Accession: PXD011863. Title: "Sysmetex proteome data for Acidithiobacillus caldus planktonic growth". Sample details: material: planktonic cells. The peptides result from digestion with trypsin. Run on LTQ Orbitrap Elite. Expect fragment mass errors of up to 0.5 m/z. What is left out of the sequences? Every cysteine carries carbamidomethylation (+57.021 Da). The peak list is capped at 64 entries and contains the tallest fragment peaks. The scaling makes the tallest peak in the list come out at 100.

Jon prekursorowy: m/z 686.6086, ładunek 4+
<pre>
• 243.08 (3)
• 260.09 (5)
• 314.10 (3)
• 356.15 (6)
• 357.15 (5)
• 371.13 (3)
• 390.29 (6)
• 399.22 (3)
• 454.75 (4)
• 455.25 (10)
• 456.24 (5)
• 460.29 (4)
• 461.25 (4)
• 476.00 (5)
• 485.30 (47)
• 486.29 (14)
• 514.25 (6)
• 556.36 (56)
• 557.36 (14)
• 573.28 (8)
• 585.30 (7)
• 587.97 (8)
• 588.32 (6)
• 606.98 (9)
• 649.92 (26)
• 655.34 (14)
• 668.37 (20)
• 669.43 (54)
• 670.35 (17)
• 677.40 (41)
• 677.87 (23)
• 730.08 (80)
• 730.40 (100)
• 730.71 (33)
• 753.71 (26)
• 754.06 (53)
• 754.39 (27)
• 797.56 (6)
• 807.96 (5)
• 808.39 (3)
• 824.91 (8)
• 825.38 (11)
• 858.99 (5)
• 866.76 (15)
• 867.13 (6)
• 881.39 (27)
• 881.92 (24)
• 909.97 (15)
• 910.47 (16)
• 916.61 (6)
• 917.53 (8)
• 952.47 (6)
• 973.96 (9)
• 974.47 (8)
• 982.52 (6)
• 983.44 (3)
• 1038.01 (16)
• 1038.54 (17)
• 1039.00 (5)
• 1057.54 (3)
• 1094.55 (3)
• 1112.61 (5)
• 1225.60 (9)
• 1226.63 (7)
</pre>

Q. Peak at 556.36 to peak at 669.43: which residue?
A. The residue mass of leucine or isoleucine (L/I) is 113.08, which matches the gap of 113.07.

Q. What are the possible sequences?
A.
#1 RGVEEAAQDAEAAVHNLGQQLAPQIK - almost certain

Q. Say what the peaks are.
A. 730.40 is b21^3; 556.36 is y5; 669.43 is y6; 754.06 is b22^3; 485.30 is y4; 881.39 is b17^2; 649.92 is b13^2 or b19^3; 677.87 is y19^3; 670.35 is y6 13C; 1038.01 is b20^2; 909.97 is b18^2; 866.76 is b25^3; 486.29 is y4 13C; 557.36 is y5 13C; 825.38 is b16^2; 606.98 is b18^3; 973.96 is b19^2; 797.56 is y7; 982.52 is y9; 514.25 is b10^2; 858.99 is y16^2; 260.09 is y2; 983.44 is y9 13C; 1094.55 is b21^2; 371.13 is y3-NH3; 399.22 is y7^2

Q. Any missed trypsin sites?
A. 1, namely after R1.

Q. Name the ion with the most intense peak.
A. m/z: 730.40 | Ion: b21^3 | Description: the first 21 residues (RGVEEAAQDAEAAVHNLGQQL), charge 3+

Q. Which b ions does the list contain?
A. b10, b16, b17, b18, b19, b20, b21, b22 and b25.

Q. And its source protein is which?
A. Heavy metal-binding domain-containing protein (BAE27_15635, A0A1E7YIT9), residues 9 to 34.